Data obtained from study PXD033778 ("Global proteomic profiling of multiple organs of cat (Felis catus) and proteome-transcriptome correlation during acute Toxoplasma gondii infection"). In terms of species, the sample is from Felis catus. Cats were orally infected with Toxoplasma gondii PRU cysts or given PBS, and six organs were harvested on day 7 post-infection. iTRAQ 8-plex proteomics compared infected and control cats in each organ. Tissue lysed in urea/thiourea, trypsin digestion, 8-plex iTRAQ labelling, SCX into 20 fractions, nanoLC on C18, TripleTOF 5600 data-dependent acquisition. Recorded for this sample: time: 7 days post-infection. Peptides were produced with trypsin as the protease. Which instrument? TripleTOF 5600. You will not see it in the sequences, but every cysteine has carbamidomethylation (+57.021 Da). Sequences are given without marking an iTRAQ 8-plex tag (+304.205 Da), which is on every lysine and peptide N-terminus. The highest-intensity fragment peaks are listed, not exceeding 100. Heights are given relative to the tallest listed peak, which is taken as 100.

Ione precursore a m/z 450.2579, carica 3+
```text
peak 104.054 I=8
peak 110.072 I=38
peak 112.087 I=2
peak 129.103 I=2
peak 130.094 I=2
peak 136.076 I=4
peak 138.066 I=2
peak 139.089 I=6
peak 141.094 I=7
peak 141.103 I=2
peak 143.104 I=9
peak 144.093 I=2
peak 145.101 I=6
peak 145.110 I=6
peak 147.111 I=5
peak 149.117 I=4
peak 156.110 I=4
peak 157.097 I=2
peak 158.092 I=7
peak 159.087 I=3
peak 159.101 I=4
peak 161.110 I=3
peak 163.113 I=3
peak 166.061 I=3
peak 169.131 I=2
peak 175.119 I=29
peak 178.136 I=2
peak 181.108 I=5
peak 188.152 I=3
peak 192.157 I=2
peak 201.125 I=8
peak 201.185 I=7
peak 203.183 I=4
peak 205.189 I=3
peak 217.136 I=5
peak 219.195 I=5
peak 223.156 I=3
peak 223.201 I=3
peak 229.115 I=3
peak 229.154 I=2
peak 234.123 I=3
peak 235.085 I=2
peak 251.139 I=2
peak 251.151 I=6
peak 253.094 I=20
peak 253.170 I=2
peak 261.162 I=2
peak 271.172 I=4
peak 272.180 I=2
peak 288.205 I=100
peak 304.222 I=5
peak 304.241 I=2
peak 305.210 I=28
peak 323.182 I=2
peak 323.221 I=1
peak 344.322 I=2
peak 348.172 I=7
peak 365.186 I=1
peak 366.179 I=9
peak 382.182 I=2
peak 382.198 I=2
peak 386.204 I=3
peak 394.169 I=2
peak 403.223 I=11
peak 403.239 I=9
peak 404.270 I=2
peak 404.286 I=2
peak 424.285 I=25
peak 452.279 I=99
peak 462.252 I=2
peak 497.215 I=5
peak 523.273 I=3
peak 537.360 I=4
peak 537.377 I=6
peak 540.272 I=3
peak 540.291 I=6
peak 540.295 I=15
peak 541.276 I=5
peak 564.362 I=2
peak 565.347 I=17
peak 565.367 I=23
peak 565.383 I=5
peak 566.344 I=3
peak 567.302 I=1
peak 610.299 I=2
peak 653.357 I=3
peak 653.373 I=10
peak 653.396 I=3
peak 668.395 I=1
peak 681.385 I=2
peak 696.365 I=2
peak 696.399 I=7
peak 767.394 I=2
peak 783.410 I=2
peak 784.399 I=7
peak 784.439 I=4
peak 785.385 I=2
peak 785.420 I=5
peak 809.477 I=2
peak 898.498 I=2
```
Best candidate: FIMLHDIR - near certain, 99%
Monoisotopic mass: 1347.7640 Da | Explained intensity: 63% | Backbone bonds with an ion: 7 of 7 | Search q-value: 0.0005 | Source protein: Trafficking protein particle complex 2 (A0ABI7VYH7) | Residues: 83-90 | Organism: Felis catus | Neutral mass: 1347.752 Da | Order taken from the database: none
Peaks accounted for:
| m/z | ion |
|---|---|
| 175.119 | y1+ |
| 288.205 | y2+ |
| 403.223 | y3+ |
| 540.291 | y4+ |
| 653.373 | y5+ |
| 784.399 | y6+ |
| 452.279 | b1+ |
| 565.367 | b2+ |
| 696.399 | b3+ |
| 809.477 | b4+ |
| 158.092 | y1-NH3+ |
| 271.172 | y2-NH3+ |
| 386.204 | y3-NH3+ |
| 767.394 | y6-NH3+ |
| 424.285 | a1+ |
| 537.377 | a2+ |
| 223.156 | int. LH-CO |
| 251.151 | int. LH |
| 253.094 | int. HD |
| 366.179 | int. LHD |
| 497.215 | int. MLHD |
| 104.054 | immonium M |
| 110.072 | immonium H |
| 112.087 | immonium R-NH3 |
| 305.210 | cleaved tag |